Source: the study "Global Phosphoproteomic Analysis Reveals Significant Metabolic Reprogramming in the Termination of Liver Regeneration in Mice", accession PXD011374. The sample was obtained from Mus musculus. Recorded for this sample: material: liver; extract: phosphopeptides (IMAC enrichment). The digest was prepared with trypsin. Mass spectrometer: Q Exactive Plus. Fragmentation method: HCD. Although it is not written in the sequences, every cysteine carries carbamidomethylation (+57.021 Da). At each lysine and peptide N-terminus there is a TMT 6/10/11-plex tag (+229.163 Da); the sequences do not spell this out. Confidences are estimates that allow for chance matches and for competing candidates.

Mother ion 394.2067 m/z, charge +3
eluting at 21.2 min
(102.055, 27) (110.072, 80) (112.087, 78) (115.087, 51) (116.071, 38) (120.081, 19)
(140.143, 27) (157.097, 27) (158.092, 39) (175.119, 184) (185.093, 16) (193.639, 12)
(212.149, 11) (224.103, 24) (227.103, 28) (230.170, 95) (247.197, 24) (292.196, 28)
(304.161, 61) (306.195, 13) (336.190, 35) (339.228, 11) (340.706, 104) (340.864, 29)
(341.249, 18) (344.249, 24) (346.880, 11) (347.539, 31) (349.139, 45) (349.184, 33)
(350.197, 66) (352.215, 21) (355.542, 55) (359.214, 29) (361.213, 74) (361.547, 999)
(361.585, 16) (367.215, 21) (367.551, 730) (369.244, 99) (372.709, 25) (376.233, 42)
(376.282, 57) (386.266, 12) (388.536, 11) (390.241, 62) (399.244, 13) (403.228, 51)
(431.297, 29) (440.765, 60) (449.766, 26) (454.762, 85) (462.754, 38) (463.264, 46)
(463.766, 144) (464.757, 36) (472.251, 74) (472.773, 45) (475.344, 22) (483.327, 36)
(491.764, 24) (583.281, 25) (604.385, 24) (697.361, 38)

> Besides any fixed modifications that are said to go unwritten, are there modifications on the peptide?
Yes. Reportable: phosphorylation on S4.

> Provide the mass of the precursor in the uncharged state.
Subtract 1.00728 from the m/z and multiply the result by 3: 1179.598 Da.

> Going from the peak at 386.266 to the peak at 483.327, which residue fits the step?
The gap comes to 97.061. The residue that fits is proline (P), residue mass 97.053.

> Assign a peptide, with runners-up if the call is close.
RPQS(ph)VER, probability 99%

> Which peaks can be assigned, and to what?
102.055 = immonium E, 112.087 = immonium R-NH3, 158.092 = y1-NH3+, 175.119 = y1+, 193.639 = b1++, 230.170 = cleaved tag, 304.161 = y2+, 306.195 = b3++, 340.706 = b4-H3PO4++, 349.184 = y6-H3PO4++, 361.547 = prec-H3PO4+++, 386.266 = b1+, 388.536 = prec-NH3+++, 390.241 = b5-H3PO4++, 403.228 = y3+, 454.762 = b6-H3PO4++, 472.251 = y4-H3PO4+, 483.327 = b2+, 697.361 = y6-H3PO4+

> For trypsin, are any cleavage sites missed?
The peptide contains none.

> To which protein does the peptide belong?
Etoposide-induced protein 2.4 (Ei24, Q61070), residues 53 to 59.

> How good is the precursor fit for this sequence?
Taking 394.2061 as the calculated m/z, the error equals +1.6 ppm.